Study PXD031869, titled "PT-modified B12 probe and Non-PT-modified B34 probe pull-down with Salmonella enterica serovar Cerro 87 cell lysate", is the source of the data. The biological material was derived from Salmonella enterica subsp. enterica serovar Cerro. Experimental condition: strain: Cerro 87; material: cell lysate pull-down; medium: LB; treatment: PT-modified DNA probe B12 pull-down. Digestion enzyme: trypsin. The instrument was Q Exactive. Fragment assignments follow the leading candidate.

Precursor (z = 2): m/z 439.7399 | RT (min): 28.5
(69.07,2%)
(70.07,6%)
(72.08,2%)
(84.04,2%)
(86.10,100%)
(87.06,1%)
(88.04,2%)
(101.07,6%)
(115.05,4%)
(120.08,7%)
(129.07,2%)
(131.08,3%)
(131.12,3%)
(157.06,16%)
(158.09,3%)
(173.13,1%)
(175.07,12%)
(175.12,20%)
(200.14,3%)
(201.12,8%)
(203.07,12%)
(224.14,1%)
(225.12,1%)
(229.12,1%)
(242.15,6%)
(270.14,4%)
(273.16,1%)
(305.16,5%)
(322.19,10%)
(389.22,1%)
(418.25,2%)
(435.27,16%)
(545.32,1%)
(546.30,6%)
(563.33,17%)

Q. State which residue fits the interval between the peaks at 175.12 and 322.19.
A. The interval measures 147.07 and matches phenylalanine (F), residue mass 147.07.

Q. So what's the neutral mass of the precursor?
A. In daltons, 877.465, from (m/z − 1.00728) × 2.

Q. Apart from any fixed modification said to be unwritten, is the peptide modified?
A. No, nothing to report.

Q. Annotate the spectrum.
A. 175.12 (y1+), 322.19 (y2+), 435.27 (y3+), 563.33 (y4+), 203.07 (b2+), 158.09 (y1-NH3+), 305.16 (y2-NH3+), 418.25 (y3-NH3+), 545.32 (y4-H2O+), 546.30 (y4-NH3+), 175.07 (a2+), 201.12 (internal DI-CO), 229.12 (internal DI), 242.15 (internal IQ), 389.22 (internal QLF), 84.04 (imm(Q-NH3)), 86.10 (imm(L/I)), 88.04 (imm(D)), 101.07 (imm(Q)), 120.08 (imm(F))

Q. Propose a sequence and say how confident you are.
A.
- SDIQLFR [firm]

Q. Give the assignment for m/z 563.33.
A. m/z 563.33: y4+, the last 4 residues (QLFR), charge 1+.

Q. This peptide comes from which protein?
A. DUF91 domain-containing protein (A6E75_01095, A0A2T9QDS4), residues 2 to 8; number of other genes with the same peptide: 2.

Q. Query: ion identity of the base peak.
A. Ion: imm(L/I). m/z: 86.10. Corresponds to the immonium ion of leucine or isoleucine.